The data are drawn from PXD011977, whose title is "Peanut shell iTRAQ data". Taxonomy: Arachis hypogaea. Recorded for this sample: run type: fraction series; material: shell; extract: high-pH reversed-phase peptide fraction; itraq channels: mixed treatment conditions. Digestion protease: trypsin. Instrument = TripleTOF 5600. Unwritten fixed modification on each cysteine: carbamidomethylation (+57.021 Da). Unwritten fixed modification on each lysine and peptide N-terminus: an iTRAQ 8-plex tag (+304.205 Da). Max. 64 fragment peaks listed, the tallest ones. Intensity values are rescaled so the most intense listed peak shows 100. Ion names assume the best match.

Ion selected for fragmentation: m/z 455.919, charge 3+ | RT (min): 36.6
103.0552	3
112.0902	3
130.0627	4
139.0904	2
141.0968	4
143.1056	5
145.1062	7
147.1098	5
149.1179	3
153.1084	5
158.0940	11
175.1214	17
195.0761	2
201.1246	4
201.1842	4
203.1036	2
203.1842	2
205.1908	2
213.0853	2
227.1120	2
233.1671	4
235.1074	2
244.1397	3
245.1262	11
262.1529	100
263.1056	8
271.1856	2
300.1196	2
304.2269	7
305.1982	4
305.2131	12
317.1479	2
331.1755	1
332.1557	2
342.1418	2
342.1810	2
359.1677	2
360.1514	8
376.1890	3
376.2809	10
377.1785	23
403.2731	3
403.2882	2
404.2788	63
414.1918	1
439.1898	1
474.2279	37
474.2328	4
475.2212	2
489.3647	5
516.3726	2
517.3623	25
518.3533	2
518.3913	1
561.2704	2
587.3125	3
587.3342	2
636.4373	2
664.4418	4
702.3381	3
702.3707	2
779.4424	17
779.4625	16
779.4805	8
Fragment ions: y1 at 175.12; y2 at 262.15; y3 at 377.18; y4 at 474.23; y5 at 587.31; y6 at 702.34; b1 at 404.28; b2 at 517.36; b3 at 664.44; b4 at 779.46; y1-NH3 at 158.09; y2-H2O at 244.14; y2-NH3 at 245.13; y3-H2O at 359.17; y3-NH3 at 360.15; a1 at 376.28; a2 at 489.36; a3 at 636.44; int(PN(+0.98)) at 213.09; int(FD-CO) at 235.11; int(FD) at 263.11; int(PN(+0.98)S) at 300.12; int(LFD) at 376.19; whole tag at 305.21
Sequence: VLFDIPN(+0.98)SR
Confidence: high, 99%
Other contenders: none close
Modifications: deamidation on N7; Molecular formula: C55[13C]7H100N15[15N]O18; Theoretical neutral mass: 1364.7607 Da; Cleavages seen: 8 of 8; Precursor neutral mass: 1364.735 Da; Order taken from the database: none